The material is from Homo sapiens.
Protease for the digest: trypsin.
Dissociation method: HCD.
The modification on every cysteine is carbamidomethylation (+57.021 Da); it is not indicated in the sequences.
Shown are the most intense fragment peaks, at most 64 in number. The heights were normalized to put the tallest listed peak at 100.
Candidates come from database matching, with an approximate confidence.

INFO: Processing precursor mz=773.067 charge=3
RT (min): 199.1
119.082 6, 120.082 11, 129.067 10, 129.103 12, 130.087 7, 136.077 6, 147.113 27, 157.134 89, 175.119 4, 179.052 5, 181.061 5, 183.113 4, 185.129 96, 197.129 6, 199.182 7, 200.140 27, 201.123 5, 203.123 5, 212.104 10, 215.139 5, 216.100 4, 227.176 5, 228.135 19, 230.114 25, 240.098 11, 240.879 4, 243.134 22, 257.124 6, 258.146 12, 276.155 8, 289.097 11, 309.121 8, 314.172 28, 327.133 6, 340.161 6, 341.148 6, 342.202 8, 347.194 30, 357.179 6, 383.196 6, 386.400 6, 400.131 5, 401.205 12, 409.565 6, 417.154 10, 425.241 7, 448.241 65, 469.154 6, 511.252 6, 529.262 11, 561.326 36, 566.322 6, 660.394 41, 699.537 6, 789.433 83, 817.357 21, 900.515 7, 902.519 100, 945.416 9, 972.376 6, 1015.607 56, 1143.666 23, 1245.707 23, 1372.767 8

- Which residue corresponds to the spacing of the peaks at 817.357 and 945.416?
  Observed difference: 128.059. Matching residue: glutamine (Q). Residue mass: 128.059.

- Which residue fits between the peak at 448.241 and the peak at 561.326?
  The spacing comes out at 113.085. That corresponds to leucine or isoleucine (L/I), residue mass 113.084.

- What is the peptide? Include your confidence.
  ALESQCQQQTQLIEVLTAEK - 0.99

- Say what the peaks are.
    129.103 y1-H2O
  130.087 y1-NH3
  147.113 y1
  157.134 a2
  185.129 b2
  197.129 internal-LT-H2O
  199.182 internal-LI-CO
  212.104 internal-QT-H2O
  215.139 internal-LT
  216.100 internal-SQ
  227.176 internal-LI
  230.114 internal-QT
  243.134 internal-LE
  257.124 internal-QQ
  258.146 y2-H2O
  276.155 y2
  289.097 internal-QC
  314.172 b3
  342.202 internal-IEV
  347.194 y3
  383.196 b4-H2O
  401.205 b4
  417.154 internal-QCQ
  448.241 y4
  511.252 b5-H2O
  529.262 b5
  561.326 y5
  660.394 y6
  789.433 y7
  817.357 b7
  902.519 y8
  945.416 b8
  1015.607 y9
  1143.666 y10
  1372.767 y12

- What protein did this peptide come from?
  FYVE and coiled-coil domain-containing protein 1 (FYCO1, Q9BQS8), residues 732 to 751.

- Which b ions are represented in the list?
  b2, b3, b4, b5, b7 and b8.

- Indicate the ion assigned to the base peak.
  m/z 902.519 represents y8, namely the last 8 residues (IEVLTAEK), charge 1+.

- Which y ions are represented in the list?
  y1, y2, y3, y4, y5, y6, y7, y8, y9, y10 and y12.